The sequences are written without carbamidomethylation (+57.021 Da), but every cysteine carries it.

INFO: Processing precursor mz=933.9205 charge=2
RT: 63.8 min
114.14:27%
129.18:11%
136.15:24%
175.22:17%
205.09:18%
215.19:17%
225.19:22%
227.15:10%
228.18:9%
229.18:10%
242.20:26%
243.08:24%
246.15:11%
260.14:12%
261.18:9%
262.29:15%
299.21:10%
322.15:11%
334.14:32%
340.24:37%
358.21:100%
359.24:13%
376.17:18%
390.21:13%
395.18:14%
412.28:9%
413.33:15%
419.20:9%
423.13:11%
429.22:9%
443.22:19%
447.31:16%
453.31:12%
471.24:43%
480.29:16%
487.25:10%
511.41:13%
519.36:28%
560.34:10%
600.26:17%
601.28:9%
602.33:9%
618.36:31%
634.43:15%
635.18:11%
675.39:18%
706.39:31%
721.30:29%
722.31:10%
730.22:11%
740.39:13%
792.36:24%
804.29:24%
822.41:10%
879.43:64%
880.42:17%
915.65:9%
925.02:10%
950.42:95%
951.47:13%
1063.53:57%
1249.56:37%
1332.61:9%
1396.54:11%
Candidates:
#1 (ac)-VTDIM(ox)GEIASASDEQSR [probable]
Formula: C74H123N21O33S
Calculated mass: 1865.8313 Da
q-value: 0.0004
Precursor neutral mass: 1865.826 Da
Residues whose order the peaks leave open: V1-D3
Fragment assignments:
175.22 → y(1)
262.29 → y(2)
390.21 → y(3)
519.36 → y(4)
634.43 → y(5)
721.30 → y(6)
792.36 → y(7)
879.43 → y(8)
950.42 → y(9)
1063.53 → y(10)
1249.56 → y(12)
1396.54 → y(13)
358.21 → b(3)
471.24 → b(4)
618.36 → b(5)
675.39 → b(6)
804.29 → b(7)
225.19 → b(2)-18
340.24 → b(3)-18
453.31 → b(4)-18
600.26 → b(5)-18
114.14 → a(1)
215.19 → a(2)
443.22 → a(4)
925.02 → prec-18(2+)
359.24 → b(3) iso1
601.28 → b(5)-18 iso1
722.31 → y(6) iso1
880.42 → y(8) iso1
951.47 → y(9) iso1

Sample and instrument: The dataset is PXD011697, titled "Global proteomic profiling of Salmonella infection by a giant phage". The sample: organism: Salmonella enterica serovar Typhimurium; material: cells; medium: M9CA medium with glucose. enzyme=trypsin. Instrument = Orbitrap Fusion Lumos. Expect fragment mass errors of up to 0.5 m/z.